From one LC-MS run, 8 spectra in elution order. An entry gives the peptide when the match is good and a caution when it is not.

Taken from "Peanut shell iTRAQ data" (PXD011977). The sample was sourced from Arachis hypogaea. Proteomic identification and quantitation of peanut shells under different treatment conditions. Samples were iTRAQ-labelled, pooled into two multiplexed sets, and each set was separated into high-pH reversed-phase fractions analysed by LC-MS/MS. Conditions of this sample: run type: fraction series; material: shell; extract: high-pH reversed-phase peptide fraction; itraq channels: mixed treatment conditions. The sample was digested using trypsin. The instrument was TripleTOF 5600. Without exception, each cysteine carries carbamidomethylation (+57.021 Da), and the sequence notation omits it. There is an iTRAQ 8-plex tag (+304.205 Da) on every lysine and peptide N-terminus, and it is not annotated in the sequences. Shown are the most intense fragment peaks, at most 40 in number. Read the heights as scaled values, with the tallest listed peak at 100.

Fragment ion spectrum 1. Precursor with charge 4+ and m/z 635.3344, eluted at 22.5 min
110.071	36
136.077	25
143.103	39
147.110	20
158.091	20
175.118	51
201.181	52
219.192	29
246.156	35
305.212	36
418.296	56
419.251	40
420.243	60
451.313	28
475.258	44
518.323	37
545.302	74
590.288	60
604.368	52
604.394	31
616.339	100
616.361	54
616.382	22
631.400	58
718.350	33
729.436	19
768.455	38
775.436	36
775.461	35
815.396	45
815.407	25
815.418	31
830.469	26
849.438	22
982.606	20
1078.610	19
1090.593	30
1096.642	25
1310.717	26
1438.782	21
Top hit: NVLHLTNVDQN(+0.98)GLPQN(+0.98)GSVGR
Conf.: favoured, 75%
Runners-up: NVLHLTNVDQNGLPQN(+0.98)GSVGR selected as M+1 [outside chance, 10%]
The 1 Da shift has two readings: isotope or deamidation.
Precursor neutral mass: 2537.308 Da
Fragment annotation, assuming the first:
110.071	36	immonium H
136.077	25	?
143.103	39	?
147.110	20	?
158.091	20	y1-NH3
175.118	51	y1
201.181	52	?
219.192	29	?
246.156	35	?
305.212	36	whole tag
418.296	56	?
419.251	40	b1
420.243	60	?
451.313	28	?
475.258	44	y5
518.323	37	b2
545.302	74	?
590.288	60	y6
604.368	52	?
604.394	31	?
616.339	100	?
616.361	54	?
616.382	22	?
631.400	58	b3
718.350	33	y7
729.436	19	?
768.455	38	b4
775.436	36	?
775.461	35	?
815.396	45	y8
815.407	25	?
815.418	31	?
830.469	26	?
849.438	22	?
982.606	20	b6
1078.610	19	b7-H2O
1090.593	30	?
1096.642	25	b7
1310.717	26	b9
1438.782	21	b10

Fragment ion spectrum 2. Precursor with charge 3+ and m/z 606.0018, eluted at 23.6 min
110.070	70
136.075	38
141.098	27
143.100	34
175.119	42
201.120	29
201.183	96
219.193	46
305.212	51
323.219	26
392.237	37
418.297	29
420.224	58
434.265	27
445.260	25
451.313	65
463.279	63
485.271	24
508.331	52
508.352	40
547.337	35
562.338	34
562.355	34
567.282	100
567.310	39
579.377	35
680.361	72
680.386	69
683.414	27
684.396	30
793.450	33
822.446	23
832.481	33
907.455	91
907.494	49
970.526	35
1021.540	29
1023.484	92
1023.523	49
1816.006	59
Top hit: IEGVEHYMTK selected as M+1
Conf.: favoured, 75%
Runners-up: -
Precursor neutral mass: 1814.984 Da (M+1 peak)
Fragment annotation:
110.070	70	immonium H
136.075	38	immonium Y
141.098	27	?
143.100	34	?
175.119	42	?
201.120	29	?
201.183	96	?
219.193	46	?
305.212	51	whole tag
323.219	26	?
392.237	37	?
418.297	29	b1
420.224	58	?
434.265	27	?
445.260	25	?
451.313	65	y1
463.279	63	?
485.271	24	b6 2+
508.331	52	?
508.352	40	?
547.337	35	b2
562.338	34	?
562.355	34	?
567.282	100	?
567.310	39	?
579.377	35	?
680.361	72	?
680.386	69	?
683.414	27	y3
684.396	30	?
793.450	33	?
822.446	23	?
832.481	33	b5
907.455	91	?
907.494	49	?
970.526	35	?
1021.540	29	?
1023.484	92	?
1023.523	49	?
1816.006	59	?

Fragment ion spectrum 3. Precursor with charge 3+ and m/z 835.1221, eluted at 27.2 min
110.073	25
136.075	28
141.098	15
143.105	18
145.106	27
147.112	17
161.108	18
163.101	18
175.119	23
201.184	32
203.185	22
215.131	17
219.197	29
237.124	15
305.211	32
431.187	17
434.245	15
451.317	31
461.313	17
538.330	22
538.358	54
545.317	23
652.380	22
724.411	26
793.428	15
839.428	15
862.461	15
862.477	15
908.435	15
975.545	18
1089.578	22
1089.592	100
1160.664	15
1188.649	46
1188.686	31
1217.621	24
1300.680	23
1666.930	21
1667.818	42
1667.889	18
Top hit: RN(+0.98)GQTLNVLVTYDAN(+0.98)SK
Conf.: probable, 90%
Runners-up: RNGQ(+0.98)TLNVLVTYDAN(+0.98)SK [outside chance, 5%]
Too few site-determining ions to place the modification firmly.
Intensity explained: 40% | Precursor neutral mass: 2502.344 Da
Fragment annotation, assuming the first:
110.073	25	?
136.075	28	immonium Y
141.098	15	?
143.105	18	?
145.106	27	?
147.112	17	?
161.108	18	?
163.101	18	?
175.119	23	?
201.184	32	?
203.185	22	?
215.131	17	?
219.197	29	?
237.124	15	?
305.211	32	whole tag
431.187	17	?
434.245	15	?
451.317	31	y1
461.313	17	b1
538.330	22	?
538.358	54	y2
545.317	23	?
652.380	22	?
724.411	26	y4
793.428	15	?
839.428	15	y5
862.461	15	b5
862.477	15	?
908.435	15	?
975.545	18	b6
1089.578	22	?
1089.592	100	b7
1160.664	15	a8
1188.649	46	b8
1188.686	31	?
1217.621	24	?
1300.680	23	?
1666.930	21	?
1667.818	42	?
1667.889	18	?

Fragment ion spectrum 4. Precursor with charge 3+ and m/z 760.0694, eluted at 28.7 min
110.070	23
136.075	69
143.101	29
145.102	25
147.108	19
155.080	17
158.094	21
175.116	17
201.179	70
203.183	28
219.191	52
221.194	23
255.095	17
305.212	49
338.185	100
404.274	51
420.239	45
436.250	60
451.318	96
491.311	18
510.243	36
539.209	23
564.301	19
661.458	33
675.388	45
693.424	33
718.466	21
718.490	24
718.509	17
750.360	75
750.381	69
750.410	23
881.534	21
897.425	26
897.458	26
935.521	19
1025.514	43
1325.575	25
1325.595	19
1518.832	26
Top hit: MQGEFQVTN(+0.98)GYGPLK
Conf.: probable, 85%
Runners-up: MQGEFQVTNGYGPLK selected as M+1 [outside chance, 5%]
The 1 Da shift has two readings: isotope or deamidation.
Intensity explained: 35% | Precursor neutral mass: 2277.186 Da
Fragment annotation, assuming the first:
110.070	23	?
136.075	69	immonium Y
143.101	29	?
145.102	25	?
147.108	19	?
155.080	17	?
158.094	21	?
175.116	17	?
201.179	70	?
203.183	28	?
219.191	52	?
221.194	23	?
255.095	17	?
305.212	49	whole tag
338.185	100	?
404.274	51	?
420.239	45	?
436.250	60	b1
451.318	96	y1
491.311	18	?
510.243	36	?
539.209	23	?
564.301	19	b2
661.458	33	y3
675.388	45	?
693.424	33	?
718.466	21	y4
718.490	24	?
718.509	17	?
750.360	75	?
750.381	69	b4
750.410	23	?
881.534	21	y5
897.425	26	?
897.458	26	b5
935.521	19	?
1025.514	43	b6
1325.575	25	?
1325.595	19	?
1518.832	26	?

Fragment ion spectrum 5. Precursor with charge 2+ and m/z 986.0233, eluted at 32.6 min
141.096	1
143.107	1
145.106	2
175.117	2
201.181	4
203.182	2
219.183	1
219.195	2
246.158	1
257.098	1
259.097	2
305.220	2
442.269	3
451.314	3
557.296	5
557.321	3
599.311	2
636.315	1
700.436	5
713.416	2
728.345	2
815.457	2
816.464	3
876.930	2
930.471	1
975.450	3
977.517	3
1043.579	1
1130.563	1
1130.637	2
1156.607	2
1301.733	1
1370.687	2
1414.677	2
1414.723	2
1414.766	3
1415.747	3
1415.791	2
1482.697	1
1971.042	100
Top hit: HN(+0.98)GNISLDDVIEIAR
Conf.: secure, 98%
Runners-up: -
Intensity explained: 70% | Precursor neutral mass: 1970.032 Da
Fragment annotation:
141.096	1	?
143.107	1	?
145.106	2	?
175.117	2	y1
201.181	4	?
203.182	2	?
219.183	1	?
219.195	2	?
246.158	1	y2
257.098	1	?
259.097	2	?
305.220	2	?
442.269	3	b1
451.314	3	?
557.296	5	b2
557.321	3	?
599.311	2	?
636.315	1	b9 2+
700.436	5	y6
713.416	2	?
728.345	2	?
815.457	2	y7
816.464	3	?
876.930	2	?
930.471	1	y8
975.450	3	?
977.517	3	p-NH3 2+
1043.579	1	y9
1130.563	1	?
1130.637	2	?
1156.607	2	b8
1301.733	1	?
1370.687	2	b10
1414.677	2	?
1414.723	2	?
1414.766	3	y13
1415.747	3	?
1415.791	2	?
1482.697	1	?
1971.042	100	p

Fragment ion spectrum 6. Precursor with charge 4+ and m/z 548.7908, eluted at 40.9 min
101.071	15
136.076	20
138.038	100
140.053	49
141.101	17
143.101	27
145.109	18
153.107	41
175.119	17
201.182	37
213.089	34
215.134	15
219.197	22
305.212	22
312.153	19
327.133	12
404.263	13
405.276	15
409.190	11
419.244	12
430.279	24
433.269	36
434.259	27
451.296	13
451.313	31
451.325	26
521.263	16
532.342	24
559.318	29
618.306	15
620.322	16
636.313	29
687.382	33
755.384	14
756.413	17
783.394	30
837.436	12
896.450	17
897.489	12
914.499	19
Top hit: EN(+0.98)SFLAPDVNLQELAAR
Conf.: probable, 95%
Runners-up: -
Intensity explained: 34% | Precursor neutral mass: 2191.134 Da
Fragment annotation:
101.071	15	immonium Q
136.076	20	?
138.038	100	?
140.053	49	?
141.101	17	?
143.101	27	?
145.109	18	?
153.107	41	?
175.119	17	y1
201.182	37	?
213.089	34	?
215.134	15	?
219.197	22	?
305.212	22	whole tag
312.153	19	internal PDV
327.133	12	?
404.263	13	?
405.276	15	?
409.190	11	?
419.244	12	?
430.279	24	y4
433.269	36	?
434.259	27	b1
451.296	13	?
451.313	31	?
451.325	26	?
521.263	16	?
532.342	24	?
559.318	29	y5
618.306	15	b3-H2O
620.322	16	?
636.313	29	b3
687.382	33	y6
755.384	14	a4
756.413	17	?
783.394	30	b4
837.436	12	?
896.450	17	b5
897.489	12	y8-NH3
914.499	19	y8

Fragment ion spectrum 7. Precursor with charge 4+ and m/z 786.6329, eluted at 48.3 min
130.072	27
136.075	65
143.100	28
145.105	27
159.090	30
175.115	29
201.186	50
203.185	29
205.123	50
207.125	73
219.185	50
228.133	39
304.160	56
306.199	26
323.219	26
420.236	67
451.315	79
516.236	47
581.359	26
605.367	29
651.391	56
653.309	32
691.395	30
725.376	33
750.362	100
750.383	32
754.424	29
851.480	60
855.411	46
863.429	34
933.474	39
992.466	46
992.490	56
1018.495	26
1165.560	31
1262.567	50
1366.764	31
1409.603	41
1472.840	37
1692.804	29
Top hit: DALSN(+0.98)GEMVNINLDWTEALPHPDER selected as M+2
Conf.: probable, 90%
Runners-up: -
Intensity explained: 28% | Precursor neutral mass: 3142.502 Da (M+2 peak)
Fragment annotation:
130.072	27	?
136.075	65	?
143.100	28	?
145.105	27	?
159.090	30	immonium W
175.115	29	?
201.186	50	?
203.185	29	?
205.123	50	?
207.125	73	?
219.185	50	?
228.133	39	?
304.160	56	y2
306.199	26	?
323.219	26	?
420.236	67	b1
451.315	79	?
516.236	47	y4
581.359	26	?
605.367	29	?
651.391	56	?
653.309	32	y5
691.395	30	b4
725.376	33	?
750.362	100	y6
750.383	32	?
754.424	29	?
851.480	60	?
855.411	46	?
863.429	34	b6
933.474	39	?
992.466	46	?
992.490	56	b7
1018.495	26	?
1165.560	31	?
1262.567	50	?
1366.764	31	?
1409.603	41	?
1472.840	37	?
1692.804	29	y14

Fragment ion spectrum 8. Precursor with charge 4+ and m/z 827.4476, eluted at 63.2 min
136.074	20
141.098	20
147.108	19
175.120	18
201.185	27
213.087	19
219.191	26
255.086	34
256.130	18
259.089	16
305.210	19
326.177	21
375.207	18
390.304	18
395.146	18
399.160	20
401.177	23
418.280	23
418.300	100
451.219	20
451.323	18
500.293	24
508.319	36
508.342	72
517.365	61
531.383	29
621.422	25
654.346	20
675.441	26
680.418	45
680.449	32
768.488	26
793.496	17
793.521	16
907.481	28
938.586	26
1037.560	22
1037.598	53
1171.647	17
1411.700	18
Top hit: ILGSLSDTPDPDLVLEVLNFM(+15.99)LTPEVR selected as M+3
Conf.: outside chance, 25%
Runners-up: -
Precursor neutral mass: 3305.761 Da (M+3 peak)
Fragment annotation:
136.074	20	?
141.098	20	?
147.108	19	?
175.120	18	y1
201.185	27	?
213.087	19	?
219.191	26	?
255.086	34	?
256.130	18	?
259.089	16	?
305.210	19	whole tag
326.177	21	?
375.207	18	?
390.304	18	a1
395.146	18	?
399.160	20	?
401.177	23	?
418.280	23	?
418.300	100	b1
451.219	20	?
451.323	18	?
500.293	24	?
508.319	36	?
508.342	72	?
517.365	61	?
531.383	29	b2
621.422	25	?
654.346	20	?
675.441	26	b4
680.418	45	?
680.449	32	?
768.488	26	?
793.496	17	?
793.521	16	?
907.481	28	?
938.586	26	?
1037.560	22	?
1037.598	53	?
1171.647	17	y10-CH4SO
1411.700	18	?